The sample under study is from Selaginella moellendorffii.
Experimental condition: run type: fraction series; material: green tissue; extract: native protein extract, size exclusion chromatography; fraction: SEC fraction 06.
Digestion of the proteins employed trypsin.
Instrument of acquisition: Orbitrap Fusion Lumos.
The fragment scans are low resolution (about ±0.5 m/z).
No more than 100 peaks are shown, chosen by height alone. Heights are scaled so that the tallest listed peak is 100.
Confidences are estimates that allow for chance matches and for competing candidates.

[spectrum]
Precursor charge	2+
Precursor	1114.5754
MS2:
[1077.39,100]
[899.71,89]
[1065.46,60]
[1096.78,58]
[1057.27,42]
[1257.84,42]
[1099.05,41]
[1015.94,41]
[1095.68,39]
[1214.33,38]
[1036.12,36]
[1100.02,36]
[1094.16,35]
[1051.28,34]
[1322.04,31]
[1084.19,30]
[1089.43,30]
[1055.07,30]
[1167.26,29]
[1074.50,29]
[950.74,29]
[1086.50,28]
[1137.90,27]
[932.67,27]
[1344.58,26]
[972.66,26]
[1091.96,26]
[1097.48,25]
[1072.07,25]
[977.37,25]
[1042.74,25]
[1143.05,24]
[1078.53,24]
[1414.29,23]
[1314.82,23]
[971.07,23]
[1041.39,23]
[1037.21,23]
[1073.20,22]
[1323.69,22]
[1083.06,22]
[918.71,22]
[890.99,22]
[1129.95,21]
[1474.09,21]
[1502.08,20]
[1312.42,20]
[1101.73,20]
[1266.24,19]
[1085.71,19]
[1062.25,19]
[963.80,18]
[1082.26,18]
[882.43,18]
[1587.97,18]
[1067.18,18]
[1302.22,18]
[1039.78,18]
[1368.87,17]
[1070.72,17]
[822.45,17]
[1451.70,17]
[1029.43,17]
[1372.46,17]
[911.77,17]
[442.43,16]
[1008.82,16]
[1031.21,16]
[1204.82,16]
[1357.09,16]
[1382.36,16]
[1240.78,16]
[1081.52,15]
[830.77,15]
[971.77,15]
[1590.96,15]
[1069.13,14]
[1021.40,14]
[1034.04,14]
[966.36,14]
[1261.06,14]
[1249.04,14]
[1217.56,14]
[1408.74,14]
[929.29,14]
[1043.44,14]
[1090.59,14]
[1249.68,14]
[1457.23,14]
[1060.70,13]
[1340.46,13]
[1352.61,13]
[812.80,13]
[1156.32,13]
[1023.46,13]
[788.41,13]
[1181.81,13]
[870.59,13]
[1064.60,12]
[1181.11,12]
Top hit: TDLTPISSGVQTGTNSQVPTPK
Certainty: 90%
Mods: none; Formula: C94H158N26O36; Calculated monoisotopic mass: 2227.1332 Da; Precursor error: +1.4 ppm; Explained intensity: 9%; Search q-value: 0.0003; From protein: Integral membrane single C2 domain protein (NTMC2T6.1_2, D8RKL5); Position in protein: 665-686; Protein's organism: Selaginella moellendorffii; Order not fixed by the main ion series: T1-T4, P5-I6, S7-V10, Q11-T14, N15-V18, P19-K22
Marked peaks:
442.43,y4
870.59,y8
1257.84,y12
1587.97,y16
899.71,y18^2
971.77,y9 or b10
1240.78,b13-17 or y12-17